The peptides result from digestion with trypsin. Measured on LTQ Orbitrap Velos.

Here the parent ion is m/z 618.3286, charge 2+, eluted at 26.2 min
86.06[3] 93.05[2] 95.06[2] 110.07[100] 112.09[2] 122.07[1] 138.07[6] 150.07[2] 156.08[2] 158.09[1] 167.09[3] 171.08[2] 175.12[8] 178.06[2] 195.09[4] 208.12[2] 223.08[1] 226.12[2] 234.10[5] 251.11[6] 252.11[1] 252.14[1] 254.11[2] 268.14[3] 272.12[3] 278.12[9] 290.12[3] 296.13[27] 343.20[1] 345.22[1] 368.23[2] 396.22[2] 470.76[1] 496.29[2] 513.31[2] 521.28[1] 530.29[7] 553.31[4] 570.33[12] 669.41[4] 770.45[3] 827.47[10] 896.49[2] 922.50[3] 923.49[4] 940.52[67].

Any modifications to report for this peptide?
Yes. What should be reported: oxidation on P4.

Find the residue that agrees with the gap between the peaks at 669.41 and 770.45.
The two peaks differ by 101.04; this matches threonine (T), residue mass 101.05.

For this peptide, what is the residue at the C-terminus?
Arginine (R).

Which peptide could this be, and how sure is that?
TGHP[Oxidation]GTVGPAGIR
Assignment confidence: 90%

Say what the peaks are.
| m/z | ion |
|---|---|
| 175.12 | y1 +R |
| 345.22 | y3 +GI |
| 513.31 | y5 +PA |
| 570.33 | y6 +G |
| 669.41 | y7 +V |
| 770.45 | y8 +T |
| 827.47 | y9 +G |
| 940.52 | y10 +P[Oxidation] |
| 470.76 | y10²⁺ |
| 296.13 | b3 +TGH |
| 158.09 | y1-NH3 |
| 496.29 | y5-NH3 |
| 553.31 | y6-NH3 |
| 923.49 | y10-NH3 |
| 530.29 | y11-H2O²⁺ |
| 278.12 | b3-H2O |
| 268.14 | a3 |
| 167.09 | GH-CO internal |
| 171.08 | P[Oxidation]G internal |
| 195.09 | GH internal |
| 226.12 | GPA internal |
| 251.11 | HP[Oxidation] internal |
| 254.11 | P[Oxidation]GT-H2O internal |
| 272.12 | P[Oxidation]GT internal |
| 110.07 | immonium H |
| 112.09 | immonium R-NH3 |

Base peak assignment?
It is immonium H at m/z 110.07: the immonium ion of histidine.

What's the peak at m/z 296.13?
m/z 296.13 is due to b3, that is, the first 3 residues (TGH), charge 1+.

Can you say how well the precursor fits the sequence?
The calculated m/z comes out at 618.3282, for an error of +0.7 ppm.

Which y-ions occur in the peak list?
y1, y3, y5, y6, y7, y8, y9 and y10.